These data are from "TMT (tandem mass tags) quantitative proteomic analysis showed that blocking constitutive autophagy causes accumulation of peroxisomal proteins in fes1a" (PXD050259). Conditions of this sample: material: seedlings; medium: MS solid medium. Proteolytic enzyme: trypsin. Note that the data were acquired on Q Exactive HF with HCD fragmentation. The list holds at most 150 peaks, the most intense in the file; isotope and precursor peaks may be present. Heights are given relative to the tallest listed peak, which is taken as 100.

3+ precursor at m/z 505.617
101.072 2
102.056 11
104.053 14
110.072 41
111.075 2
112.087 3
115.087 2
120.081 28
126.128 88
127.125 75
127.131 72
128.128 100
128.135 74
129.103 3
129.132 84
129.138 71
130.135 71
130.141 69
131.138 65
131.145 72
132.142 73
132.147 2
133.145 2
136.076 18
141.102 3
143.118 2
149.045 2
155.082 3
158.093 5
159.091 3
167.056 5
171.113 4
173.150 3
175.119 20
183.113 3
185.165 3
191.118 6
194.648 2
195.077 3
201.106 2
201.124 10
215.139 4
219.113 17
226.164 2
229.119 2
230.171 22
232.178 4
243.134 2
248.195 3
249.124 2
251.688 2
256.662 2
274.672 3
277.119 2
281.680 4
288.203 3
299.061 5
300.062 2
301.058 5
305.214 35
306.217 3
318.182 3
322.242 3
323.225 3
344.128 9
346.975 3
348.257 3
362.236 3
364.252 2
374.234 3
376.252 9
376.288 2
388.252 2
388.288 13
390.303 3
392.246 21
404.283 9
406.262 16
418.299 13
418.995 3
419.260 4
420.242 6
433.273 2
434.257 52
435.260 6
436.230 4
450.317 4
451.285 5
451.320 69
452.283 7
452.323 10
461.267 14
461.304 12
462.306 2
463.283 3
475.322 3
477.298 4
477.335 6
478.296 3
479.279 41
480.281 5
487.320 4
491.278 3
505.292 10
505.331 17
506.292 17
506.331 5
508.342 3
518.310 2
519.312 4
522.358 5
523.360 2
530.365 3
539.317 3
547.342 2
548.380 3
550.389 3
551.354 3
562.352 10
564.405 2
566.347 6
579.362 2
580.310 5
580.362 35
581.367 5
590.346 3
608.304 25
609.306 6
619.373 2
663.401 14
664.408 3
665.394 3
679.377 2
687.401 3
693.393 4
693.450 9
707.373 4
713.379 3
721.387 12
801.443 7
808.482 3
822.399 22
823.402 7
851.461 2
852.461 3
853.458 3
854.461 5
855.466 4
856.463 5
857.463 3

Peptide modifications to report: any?
Yes. The peptide carries the following: a TMTpro tag on the N-terminus and a TMTpro tag on K8.

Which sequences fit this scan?
[+304.2071]-SSPMDIEK[+304.2071] - 99%

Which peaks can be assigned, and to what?
128.128 -> reporter | 126.128 -> reporter | 129.132 -> reporter | 127.125 -> reporter | 128.135 -> reporter | 132.142 -> reporter | 127.131 -> reporter | 131.145 -> reporter | 130.135 -> reporter | 129.138 -> reporter | 130.141 -> reporter | 451.320 -> y1 | 131.138 -> reporter | 479.279 -> b2 | 305.214 -> cleaved tag | 580.362 -> y2 | 822.399 -> b5 | 392.246 -> b1 | 461.267 -> b2-H2O | 104.053 -> M immonium | 102.056 -> E immonium | 452.323 -> y1 M+1 | 562.352 -> y2-H2O | 693.450 -> y3 | 344.128 -> internal PMD | 823.402 -> b5 M+1 | 451.285 -> a2 | 480.281 -> b2 M+1 | 581.367 -> y2 M+1 | 707.373 -> b4 | 281.680 -> y2-H2O++ | 306.217 -> cleaved tag M+1 | 808.482 -> y4 | 133.145 -> reporter | 364.252 -> a1 | 132.147 -> reporter | 226.164 -> y1++ | 679.377 -> a4

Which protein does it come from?
Protein STRUBBELIG-RECEPTOR FAMILY 6 (SRF6, Q9C8M9), residues 322 to 329; the same sequence is also encoded elsewhere (other genes: 4).